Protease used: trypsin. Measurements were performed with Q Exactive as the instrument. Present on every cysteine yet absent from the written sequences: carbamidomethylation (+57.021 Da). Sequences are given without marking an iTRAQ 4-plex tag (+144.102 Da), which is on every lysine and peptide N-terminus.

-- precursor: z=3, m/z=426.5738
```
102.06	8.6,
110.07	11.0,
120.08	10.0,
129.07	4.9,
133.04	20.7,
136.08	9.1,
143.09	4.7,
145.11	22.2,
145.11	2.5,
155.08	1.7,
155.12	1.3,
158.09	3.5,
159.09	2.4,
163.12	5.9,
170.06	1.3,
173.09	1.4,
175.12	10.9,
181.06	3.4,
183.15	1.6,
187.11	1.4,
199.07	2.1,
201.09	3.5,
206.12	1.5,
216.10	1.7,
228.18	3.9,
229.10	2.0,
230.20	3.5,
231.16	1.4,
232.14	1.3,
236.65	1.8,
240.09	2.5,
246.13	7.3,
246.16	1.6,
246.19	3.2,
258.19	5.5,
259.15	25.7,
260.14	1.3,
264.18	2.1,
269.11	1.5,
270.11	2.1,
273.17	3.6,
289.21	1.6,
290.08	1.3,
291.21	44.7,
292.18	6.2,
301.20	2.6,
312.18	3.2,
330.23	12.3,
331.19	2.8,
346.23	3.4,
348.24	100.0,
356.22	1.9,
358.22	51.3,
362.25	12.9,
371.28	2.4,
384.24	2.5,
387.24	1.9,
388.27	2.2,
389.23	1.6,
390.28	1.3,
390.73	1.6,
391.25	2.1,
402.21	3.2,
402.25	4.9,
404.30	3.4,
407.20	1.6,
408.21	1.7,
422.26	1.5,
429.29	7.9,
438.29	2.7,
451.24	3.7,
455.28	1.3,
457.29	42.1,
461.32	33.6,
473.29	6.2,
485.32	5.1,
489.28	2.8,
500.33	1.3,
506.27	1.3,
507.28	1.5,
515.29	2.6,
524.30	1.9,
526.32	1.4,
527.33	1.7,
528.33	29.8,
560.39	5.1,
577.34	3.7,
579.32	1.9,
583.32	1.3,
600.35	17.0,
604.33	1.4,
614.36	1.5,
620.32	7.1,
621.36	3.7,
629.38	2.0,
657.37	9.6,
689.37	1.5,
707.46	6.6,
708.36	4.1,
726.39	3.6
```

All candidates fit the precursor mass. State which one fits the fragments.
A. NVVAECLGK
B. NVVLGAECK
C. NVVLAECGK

A, which is NVVAECLGK.

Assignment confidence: almost certain
Fragment annotation:
ion	m/z
y1	291.21
y2	348.24
y3	461.32
b1	259.15
b2	358.22
b3	457.29
b4	528.33
b5	657.37
y4-NH3	604.33
y6-H2O 2+	402.21
a1	231.16
a2	330.23
a3	429.29
a4	500.33
a5	629.38
int. AE-CO	173.09
int. AE	201.09
int. EC	290.08
Imm-E	102.06
Imm-C(cam)	133.04
intact tag	145.11